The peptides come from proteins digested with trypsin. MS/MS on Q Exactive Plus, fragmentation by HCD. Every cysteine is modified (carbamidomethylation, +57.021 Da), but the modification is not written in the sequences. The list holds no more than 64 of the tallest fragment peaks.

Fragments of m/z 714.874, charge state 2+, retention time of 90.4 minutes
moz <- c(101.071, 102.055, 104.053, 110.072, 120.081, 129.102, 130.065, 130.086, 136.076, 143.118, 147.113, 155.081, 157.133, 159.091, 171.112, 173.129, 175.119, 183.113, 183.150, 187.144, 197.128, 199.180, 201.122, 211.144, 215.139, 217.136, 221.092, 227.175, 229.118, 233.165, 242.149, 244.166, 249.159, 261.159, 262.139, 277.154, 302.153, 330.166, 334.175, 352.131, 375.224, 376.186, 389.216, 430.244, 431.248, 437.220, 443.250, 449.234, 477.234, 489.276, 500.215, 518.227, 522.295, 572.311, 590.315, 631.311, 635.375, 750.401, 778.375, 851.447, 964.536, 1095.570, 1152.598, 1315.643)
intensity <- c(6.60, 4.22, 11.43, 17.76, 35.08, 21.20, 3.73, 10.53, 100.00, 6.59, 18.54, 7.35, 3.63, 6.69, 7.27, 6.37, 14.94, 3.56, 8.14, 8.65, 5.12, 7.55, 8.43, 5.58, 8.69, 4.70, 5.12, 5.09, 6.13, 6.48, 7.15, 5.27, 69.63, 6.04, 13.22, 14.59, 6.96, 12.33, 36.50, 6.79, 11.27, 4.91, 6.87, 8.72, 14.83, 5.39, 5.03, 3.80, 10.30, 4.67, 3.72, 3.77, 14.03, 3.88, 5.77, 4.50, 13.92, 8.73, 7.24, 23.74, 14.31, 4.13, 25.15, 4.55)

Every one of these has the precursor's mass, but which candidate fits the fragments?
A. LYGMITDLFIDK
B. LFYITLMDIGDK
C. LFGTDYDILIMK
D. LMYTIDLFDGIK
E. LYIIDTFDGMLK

Answer: A (LYGMITDLFIDK).

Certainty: 99%
Peaks accounted for: 147.113 = y1+ | 262.139 = y2+ | 375.224 = y3+ | 522.295 = y4+ | 635.375 = y5+ | 750.401 = y6+ | 851.447 = y7+ | 964.536 = y8+ | 1095.570 = y9+ | 1152.598 = y10+ | 1315.643 = y11+ | 277.154 = b2+ | 334.175 = b3+ | 129.102 = y1-H2O+ | 130.086 = y1-NH3+ | 249.159 = a2+ | 187.144 = int. IT-CO | 197.128 = int. IT-H2O | 201.122 = int. DL-CO | 215.139 = int. IT | 221.092 = int. YG | 229.118 = int. DL | 233.165 = int. LF-CO | 261.159 = int. LF | 302.153 = int. GMI | 330.166 = int. ITD | 352.131 = int. YGM | 376.186 = int. DLF | 443.250 = int. ITDL | 477.234 = int. TDLF | 104.053 = imm(M) | 120.081 = imm(F) | 136.076 = imm(Y)